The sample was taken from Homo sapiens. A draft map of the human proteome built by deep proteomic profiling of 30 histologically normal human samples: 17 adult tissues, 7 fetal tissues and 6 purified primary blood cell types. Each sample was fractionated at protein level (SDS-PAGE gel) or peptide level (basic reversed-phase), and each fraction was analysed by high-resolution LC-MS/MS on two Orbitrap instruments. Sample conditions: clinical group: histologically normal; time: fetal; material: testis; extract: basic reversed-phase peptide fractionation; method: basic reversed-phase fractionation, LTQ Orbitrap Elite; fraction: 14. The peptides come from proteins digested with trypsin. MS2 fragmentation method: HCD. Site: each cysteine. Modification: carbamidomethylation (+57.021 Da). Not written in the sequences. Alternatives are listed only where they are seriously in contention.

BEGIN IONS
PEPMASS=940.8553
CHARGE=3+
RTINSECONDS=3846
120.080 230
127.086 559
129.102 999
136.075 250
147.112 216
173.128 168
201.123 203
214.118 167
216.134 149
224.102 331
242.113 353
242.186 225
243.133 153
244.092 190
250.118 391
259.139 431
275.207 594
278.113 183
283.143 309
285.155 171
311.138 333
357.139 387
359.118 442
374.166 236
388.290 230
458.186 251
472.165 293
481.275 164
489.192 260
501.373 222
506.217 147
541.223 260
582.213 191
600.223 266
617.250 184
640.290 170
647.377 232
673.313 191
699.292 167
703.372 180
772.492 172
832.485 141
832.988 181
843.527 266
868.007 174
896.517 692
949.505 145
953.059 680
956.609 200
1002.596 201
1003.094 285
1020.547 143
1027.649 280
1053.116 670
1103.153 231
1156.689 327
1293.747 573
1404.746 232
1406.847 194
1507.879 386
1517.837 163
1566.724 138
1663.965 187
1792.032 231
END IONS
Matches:
- SK(+43.01)DDQVTVIGAGVTLHEALAAAELLKK - 0.55
- (+43.01)-SKDDQVTVIGAGVTLHEALAAAELLKK - 0.45
These differ only in where the modification sits.
From protein: Transketolase (TKT, P29401); Residues: 498-524; Precursor neutral mass: 2819.544 Da
Fragment annotation (best match):
y1	147.112
y2	275.207
y3	388.290
y4	501.373
y7	772.492
y8	843.527
y9	956.609
y10	1027.649
y11	1156.689
y12	1293.747
y12 2+	647.377
y14	1507.879
y16	1663.965
y16 2+	832.485
y17 2+	868.007
y18	1792.032
y18 2+	896.517
y19 2+	953.059
y20 2+	1002.596
y21 2+	1053.116
b2	259.139
b3	374.166
b4	489.192
b5	617.250
y1-H2O	129.102
b2-NH3	242.113
b3-NH3	357.139
b4-NH3	472.165
b5-NH3	600.223
b6-NH3	699.292
int VT-CO	173.128
int VT	201.123
int AAA	214.118
int LK	242.186
int EL	243.133
int DQ	244.092
int GAGV	285.155
int DDQ	359.118
int DDQV	458.186
y16 2+ 13C	832.988
y20 2+ 13C	1003.094